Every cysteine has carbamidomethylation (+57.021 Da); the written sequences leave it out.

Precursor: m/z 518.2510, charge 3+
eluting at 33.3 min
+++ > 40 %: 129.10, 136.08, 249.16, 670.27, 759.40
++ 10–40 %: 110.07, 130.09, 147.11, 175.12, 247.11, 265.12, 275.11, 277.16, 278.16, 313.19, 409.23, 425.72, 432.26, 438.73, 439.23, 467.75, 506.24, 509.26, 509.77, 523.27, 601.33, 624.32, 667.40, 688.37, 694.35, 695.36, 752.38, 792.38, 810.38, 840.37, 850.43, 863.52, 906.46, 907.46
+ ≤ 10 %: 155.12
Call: EYGSHNLGATNSFR
Posterior probability: 0.90
Modifications: none | Elemental formula: C66H97N21O23 | Calculated monoisotopic mass: 1551.7066 Da | Cleavages seen: 6 of 13 | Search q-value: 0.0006
Ions assigned:
110.07	imm H
136.08	imm Y
175.12	y1
265.12	a2
275.11	b2-H2O
409.23	y3
506.24	y4-NH3
523.27	y4
624.32	y5
670.27	b6-H2O
695.36	y6
752.38	y7
840.37	b8-H2O

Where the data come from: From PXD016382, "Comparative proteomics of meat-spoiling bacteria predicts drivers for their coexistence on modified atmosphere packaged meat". Recorded for this sample: material: bacterial cells; medium: meat simulation medium; time: exponential growth phase. Peptides were produced with trypsin as the protease. MS2 spectra: HCD, acquired on Q Exactive HF-X.